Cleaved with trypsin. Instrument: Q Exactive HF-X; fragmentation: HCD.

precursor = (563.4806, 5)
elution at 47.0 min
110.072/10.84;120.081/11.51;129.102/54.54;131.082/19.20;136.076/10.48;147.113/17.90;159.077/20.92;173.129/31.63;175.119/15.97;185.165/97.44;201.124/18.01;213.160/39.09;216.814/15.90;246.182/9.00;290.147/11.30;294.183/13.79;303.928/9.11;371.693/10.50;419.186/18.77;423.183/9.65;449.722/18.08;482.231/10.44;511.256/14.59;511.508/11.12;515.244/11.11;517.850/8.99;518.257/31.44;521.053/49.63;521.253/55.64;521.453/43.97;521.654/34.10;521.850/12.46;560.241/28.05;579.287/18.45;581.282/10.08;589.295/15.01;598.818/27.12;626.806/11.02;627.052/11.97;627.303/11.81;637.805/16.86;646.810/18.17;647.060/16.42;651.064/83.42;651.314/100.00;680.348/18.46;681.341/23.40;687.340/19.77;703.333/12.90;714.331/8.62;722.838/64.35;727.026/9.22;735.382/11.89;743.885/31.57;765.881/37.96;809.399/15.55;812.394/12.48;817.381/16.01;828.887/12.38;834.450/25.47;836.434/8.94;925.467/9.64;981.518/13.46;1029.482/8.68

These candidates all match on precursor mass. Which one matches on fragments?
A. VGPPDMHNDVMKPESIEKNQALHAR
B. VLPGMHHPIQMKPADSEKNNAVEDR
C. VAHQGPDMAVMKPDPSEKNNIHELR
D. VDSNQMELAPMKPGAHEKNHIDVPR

Choice B, VLPGMHHPIQMKPADSEKNNAVEDR. Ion types: b and y; matched: 1 for A, 13 for B, 1 for C and 2 for D.

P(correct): 0.99
Fragment annotation: 175.119: y1, 290.147: y2, 419.186: y3, 518.257: y4, 589.295: y5, 703.333: y6, 817.381: y7, 581.282: y10^2, 722.838: y13^2, 482.231: y13^3, 681.341: y18^3, 727.026: y19^3, 521.053: y23^5, 213.160: b2, 714.331: y13-NH3^2, 185.165: a2, 423.183: internal-PGMH, 560.241: internal-PGMHH, 110.072: H immonium, 521.253: y23^5+i, 521.453: y23^5+2i, 521.654: y23^5+3i